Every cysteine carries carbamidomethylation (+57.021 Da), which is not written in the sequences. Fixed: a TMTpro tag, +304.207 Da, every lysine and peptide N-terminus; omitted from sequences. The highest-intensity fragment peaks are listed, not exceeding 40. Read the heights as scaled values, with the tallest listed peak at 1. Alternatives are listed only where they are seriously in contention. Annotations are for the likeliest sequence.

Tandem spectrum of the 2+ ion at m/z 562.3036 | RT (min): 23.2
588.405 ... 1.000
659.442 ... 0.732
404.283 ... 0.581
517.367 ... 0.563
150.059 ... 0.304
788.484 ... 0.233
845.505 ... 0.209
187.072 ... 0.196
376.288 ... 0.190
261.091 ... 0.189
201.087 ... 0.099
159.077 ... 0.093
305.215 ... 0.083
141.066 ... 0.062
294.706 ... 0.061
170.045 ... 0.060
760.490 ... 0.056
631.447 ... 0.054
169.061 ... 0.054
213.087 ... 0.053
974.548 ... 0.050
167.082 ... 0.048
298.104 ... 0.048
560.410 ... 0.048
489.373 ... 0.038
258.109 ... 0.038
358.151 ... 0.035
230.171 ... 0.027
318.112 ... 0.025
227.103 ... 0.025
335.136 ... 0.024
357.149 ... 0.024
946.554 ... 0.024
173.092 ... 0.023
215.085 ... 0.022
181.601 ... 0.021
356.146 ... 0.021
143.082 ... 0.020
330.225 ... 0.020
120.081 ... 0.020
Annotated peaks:
- y1, 150.059
- b1, 404.283
- b2, 517.367
- b3, 588.405
- b4, 659.442
- b5, 788.484
- b6, 845.505
- b7, 974.548
- y2-H2O, 261.091
- y3-H2O, 318.112
- a1, 376.288
- a2, 489.373
- a3, 560.410
- a4, 631.447
- a5, 760.490
- a7, 946.554
- int(AA), 143.082
- int(EG-CO), 159.077
- int(EG-H2O), 169.061
- int(AE-CO), 173.092
- int(EG), 187.072
- int(AE), 201.087
- int(AEG), 258.109
- cleaved tag, 305.215
Top hit: VIAAEGEM
Reliability: fairly confident, 95%
PTMs: only the fixed ones; Elemental formula: C42[13C]7H83N9[15N]2O16S; Monoisotopic mass: 1122.5916 Da; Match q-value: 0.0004; Specificity: one end was not made by the enzyme; Order taken from the database: none

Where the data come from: The sample was taken from Mus musculus. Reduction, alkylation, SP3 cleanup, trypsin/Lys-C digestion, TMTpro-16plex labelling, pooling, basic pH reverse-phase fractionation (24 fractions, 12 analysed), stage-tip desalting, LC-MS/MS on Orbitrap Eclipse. The sample: multiplex: pooled TMTpro-16plex channels of mixed experimental conditions. Protease for the digest: trypsin. MS2 spectra: HCD, acquired on Orbitrap Eclipse.